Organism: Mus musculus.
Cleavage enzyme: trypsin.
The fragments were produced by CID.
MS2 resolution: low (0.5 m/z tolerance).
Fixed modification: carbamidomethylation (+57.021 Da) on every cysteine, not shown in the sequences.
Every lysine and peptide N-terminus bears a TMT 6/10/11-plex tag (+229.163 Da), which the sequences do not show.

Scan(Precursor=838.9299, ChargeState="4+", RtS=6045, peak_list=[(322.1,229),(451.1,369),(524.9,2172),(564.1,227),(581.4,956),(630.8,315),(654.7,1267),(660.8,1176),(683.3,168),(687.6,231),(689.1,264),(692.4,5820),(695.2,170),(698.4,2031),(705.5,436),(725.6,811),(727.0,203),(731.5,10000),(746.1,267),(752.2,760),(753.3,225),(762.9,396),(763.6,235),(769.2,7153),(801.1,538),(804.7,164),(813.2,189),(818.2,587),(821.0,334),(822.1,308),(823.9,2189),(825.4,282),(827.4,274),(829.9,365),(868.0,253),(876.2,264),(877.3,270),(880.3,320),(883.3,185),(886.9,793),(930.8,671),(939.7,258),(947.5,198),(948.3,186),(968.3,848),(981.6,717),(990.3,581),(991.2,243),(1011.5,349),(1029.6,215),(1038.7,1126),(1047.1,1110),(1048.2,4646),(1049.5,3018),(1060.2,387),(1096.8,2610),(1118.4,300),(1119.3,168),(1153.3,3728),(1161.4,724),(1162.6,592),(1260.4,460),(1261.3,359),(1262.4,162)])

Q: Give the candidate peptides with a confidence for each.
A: GTGMIGYFGHSLGQDQTIVLPAQGMIEFR, 99%

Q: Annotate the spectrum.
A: y(2) (322.1), y(3) (451.1), y(9) 2+ (524.9), y(4) (564.1), y(10) 2+ (581.4), y(11) 2+ (630.8), b(5) (689.1), y(5) (695.2), b(12) 2+ (725.6), b(6) (746.1), y(6) (752.2), y(6) isotope (753.3), b(14) 2+ (818.2), y(7) (880.3), b(16) 2+ (939.7), b(17) 2+ (990.3), b(18) 2+ (1047.1), y(9) (1048.2), b(19) 2+ (1096.8), b(20) 2+ (1153.3), y(10) (1161.4), y(10) isotope (1162.6), y(11) (1260.4), y(11) isotope (1261.3)

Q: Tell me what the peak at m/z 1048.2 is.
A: The peak at m/z 1048.2 comes from y(9), that is, the last 9 residues (PAQGMIEFR), charge 1+.

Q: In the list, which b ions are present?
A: b5, b6, b12, b14, b16, b17, b18, b19 and b20.

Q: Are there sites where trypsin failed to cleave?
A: It has none.

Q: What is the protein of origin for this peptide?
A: Purine-rich element-binding protein gamma (Purg, Q8R4E6), residues 208 to 236.